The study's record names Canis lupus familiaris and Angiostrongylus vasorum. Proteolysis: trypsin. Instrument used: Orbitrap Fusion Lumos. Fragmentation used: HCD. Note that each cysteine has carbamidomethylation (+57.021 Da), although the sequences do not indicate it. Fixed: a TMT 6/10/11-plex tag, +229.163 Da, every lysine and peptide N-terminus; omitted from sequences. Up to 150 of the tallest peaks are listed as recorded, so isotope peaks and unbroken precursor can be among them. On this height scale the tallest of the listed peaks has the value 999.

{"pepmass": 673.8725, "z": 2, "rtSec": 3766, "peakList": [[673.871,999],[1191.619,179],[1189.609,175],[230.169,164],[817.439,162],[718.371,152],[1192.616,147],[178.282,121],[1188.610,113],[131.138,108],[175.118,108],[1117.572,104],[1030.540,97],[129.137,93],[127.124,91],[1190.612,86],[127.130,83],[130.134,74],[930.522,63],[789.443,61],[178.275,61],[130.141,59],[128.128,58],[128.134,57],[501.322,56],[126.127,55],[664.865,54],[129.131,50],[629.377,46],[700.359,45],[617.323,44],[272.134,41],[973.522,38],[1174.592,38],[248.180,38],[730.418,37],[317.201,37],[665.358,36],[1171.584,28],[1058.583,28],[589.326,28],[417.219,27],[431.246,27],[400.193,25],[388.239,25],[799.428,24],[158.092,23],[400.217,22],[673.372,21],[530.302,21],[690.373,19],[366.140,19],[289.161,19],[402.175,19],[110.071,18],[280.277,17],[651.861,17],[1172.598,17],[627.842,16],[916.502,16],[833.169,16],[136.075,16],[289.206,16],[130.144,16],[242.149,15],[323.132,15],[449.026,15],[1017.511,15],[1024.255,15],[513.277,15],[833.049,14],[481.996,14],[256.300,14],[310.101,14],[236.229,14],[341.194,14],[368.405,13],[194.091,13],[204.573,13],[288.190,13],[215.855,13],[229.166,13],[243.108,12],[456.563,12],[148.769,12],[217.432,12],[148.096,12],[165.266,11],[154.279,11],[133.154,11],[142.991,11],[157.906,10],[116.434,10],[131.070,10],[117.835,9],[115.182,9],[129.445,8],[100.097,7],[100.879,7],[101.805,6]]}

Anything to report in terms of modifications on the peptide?
No modification to report.

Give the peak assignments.
y1 (175.118), y2 (289.161), y3 (417.219), y4 (530.302), y5 (629.377), y6 (730.418), y7 (916.502), y8 (973.522), y9 (1030.540), b1 (317.201), b3 (431.246), b4 (617.323), b5 (718.371), b6 (817.439), b7 (930.522), b8 (1058.583), y1-NH3 (158.092), y2-NH3 (272.134), y3-NH3 (400.193), y4-NH3 (513.277), b5-H2O (700.359), b6-H2O (799.428), a1 (289.206), a4 (589.326), a5 (690.373), a6 (789.443), parent-H2O²⁺ (664.865), parent-NH3²⁺ (665.358), parent²⁺ (673.871), int. IQ (242.149), int. QN (243.108), int. GGWT (402.175), tag ion (230.169), reporter (126.127), reporter (127.124), reporter (127.130), reporter (128.128), reporter (128.134), reporter (129.131), reporter (129.137), reporter (130.134), reporter (130.141), reporter (130.144), reporter (131.138)

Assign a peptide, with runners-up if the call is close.
SGGWTVIQNR
Certainty: 99%